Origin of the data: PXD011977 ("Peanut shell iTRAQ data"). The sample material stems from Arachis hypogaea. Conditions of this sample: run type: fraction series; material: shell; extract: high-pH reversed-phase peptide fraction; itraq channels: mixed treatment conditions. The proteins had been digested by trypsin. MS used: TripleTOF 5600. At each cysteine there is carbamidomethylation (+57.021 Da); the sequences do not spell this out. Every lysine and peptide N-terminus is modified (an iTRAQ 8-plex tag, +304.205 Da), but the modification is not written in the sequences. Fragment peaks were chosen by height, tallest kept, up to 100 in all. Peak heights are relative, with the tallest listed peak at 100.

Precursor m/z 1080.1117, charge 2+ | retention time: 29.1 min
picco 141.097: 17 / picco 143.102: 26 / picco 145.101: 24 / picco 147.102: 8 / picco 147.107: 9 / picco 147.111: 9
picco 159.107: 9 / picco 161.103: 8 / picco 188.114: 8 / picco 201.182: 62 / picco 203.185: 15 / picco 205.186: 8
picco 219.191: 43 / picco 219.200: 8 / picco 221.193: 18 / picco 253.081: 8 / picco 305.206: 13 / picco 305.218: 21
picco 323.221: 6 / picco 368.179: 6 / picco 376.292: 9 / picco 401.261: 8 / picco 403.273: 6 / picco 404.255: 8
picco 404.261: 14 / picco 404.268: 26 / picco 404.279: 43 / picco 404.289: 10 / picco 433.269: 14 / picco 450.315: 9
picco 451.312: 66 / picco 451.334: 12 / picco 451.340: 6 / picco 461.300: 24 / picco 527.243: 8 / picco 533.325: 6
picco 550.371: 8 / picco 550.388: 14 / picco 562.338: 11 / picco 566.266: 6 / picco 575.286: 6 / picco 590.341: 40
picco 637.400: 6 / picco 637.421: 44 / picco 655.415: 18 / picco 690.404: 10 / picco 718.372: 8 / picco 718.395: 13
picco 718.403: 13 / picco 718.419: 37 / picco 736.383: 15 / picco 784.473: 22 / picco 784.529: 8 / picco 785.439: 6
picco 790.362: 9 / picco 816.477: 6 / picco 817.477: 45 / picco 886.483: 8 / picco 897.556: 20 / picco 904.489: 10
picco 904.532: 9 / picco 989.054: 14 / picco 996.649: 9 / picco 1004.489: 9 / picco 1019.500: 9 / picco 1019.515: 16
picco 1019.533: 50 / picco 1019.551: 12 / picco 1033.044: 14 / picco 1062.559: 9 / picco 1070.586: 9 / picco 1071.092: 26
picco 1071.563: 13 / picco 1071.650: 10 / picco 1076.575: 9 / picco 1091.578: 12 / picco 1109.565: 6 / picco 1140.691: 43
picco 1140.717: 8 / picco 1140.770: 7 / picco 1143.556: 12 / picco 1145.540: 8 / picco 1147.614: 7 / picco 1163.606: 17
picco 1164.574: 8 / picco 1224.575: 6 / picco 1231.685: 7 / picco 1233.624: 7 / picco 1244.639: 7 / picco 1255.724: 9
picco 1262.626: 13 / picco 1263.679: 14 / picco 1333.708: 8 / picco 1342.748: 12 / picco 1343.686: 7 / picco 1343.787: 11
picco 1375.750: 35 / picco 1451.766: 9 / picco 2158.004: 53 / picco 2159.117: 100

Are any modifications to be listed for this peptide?
No, there is none to report.

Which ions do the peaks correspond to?
451.312  y1
550.388  y2
637.421  y3
784.473  y4
897.556  y5
996.649  y6
1140.691  y8
1255.724  y9
1342.748  y10
785.439  y12++
404.279  b1
461.300  b2
590.341  b3
718.403  b4
817.477  b5
904.489  b6
1019.533  b7
1163.606  b9
1375.750  b11
533.325  y7-H2O++
562.338  y8-NH3++
886.483  b6-H2O
1244.639  b10-H2O
376.292  a1
690.404  a4
1071.092  precursor-H2O++

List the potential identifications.
#1 VGEQVSDGSVLFSVK	very strong

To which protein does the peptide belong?
Methylcrotonoyl-CoA carboxylase subunit alpha (Ahy_A02g008765, A0A445EFE9), residues 730 to 744.

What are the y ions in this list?
y1, y2, y3, y4, y5, y6, y8, y9, y10 and y12.